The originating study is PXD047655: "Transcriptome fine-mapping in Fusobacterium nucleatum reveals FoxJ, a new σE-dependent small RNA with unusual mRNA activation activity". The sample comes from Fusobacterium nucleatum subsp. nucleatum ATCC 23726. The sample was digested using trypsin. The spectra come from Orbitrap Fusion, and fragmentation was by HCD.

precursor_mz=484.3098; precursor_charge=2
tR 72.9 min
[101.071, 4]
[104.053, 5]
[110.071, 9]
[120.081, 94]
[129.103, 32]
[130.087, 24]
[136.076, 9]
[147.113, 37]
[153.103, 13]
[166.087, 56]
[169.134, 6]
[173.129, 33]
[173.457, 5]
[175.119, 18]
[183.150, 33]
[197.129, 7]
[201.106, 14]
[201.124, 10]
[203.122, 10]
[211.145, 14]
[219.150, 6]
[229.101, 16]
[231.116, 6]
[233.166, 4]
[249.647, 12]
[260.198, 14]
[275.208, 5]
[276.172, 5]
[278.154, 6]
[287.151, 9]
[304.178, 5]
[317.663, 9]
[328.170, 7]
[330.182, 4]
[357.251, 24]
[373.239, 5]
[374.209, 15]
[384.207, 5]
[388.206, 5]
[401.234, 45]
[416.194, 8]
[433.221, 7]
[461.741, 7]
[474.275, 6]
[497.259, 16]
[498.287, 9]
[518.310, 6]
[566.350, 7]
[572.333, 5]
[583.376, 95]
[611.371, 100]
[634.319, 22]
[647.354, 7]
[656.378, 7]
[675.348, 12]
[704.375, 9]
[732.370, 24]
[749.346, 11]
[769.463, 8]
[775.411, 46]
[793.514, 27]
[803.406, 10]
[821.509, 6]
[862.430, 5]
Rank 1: RMLPIPLK
How sure: 99%
PTMs: none | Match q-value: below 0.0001 | Neutral mass: 966.605 Da | Order taken from the database: R1-L3
Peak labels: 147.113 y1+; 260.198 y2+; 357.251 y3+; 401.234 b3+; 498.287 b4+; 249.647 b4++; 611.371 b5+; 821.509 b7+; 129.103 y1-H2O+; 130.087 y1-NH3+; 384.207 b3-NH3+; 373.239 a3+; 583.376 a5+; 793.514 a7+; 104.053 immonium M